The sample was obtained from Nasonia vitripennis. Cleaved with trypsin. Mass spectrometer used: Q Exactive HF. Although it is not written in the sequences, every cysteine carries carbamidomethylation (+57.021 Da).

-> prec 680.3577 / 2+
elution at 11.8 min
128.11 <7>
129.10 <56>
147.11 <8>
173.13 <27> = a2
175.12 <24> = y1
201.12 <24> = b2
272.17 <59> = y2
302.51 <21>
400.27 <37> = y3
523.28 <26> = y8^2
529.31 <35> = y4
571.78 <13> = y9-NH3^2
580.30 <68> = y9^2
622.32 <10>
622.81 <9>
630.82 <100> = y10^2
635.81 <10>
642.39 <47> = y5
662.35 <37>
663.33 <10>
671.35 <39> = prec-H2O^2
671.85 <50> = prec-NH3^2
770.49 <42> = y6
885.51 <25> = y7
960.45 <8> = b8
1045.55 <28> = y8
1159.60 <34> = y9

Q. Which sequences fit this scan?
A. VTNCDKLEKPR
Posterior probability: 99%
Also possible: -